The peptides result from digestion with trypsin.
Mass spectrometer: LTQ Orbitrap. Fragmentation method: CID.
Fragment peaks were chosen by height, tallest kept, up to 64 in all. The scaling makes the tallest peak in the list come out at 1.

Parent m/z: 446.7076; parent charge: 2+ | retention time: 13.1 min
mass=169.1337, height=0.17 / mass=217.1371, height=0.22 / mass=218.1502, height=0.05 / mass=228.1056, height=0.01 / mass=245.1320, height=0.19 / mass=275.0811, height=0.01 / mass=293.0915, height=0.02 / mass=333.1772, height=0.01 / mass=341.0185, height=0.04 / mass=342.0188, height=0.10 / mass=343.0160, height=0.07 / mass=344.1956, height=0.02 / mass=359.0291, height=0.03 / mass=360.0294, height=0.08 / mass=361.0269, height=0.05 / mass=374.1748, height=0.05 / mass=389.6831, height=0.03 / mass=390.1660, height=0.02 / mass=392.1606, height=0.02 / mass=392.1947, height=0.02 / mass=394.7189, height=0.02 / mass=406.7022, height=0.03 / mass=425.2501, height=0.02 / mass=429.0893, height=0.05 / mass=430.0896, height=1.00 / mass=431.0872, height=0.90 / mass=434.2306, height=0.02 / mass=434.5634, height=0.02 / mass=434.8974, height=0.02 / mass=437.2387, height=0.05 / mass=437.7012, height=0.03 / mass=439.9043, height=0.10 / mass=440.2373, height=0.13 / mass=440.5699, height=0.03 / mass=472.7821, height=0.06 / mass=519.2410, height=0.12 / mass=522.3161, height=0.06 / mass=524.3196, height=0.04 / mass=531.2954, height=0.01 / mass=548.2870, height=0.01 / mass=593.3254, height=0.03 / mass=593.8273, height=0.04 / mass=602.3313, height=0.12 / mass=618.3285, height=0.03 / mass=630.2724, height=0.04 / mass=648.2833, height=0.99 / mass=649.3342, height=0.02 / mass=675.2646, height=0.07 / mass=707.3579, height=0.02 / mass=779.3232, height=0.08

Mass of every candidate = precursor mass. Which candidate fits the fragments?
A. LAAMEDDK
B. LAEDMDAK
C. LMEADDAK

C, LMEADDAK.

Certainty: 99%
Ions assigned: 217.1371 = a2; 218.1502 = y2; 245.1320 = b2; 333.1772 = y3; 374.1748 = b3; 390.1660 = y7++; 437.7012 = precursor-H2O++; 519.2410 = y5; 630.2724 = y6-H2O; 648.2833 = y6; 675.2646 = b6; 779.3232 = y7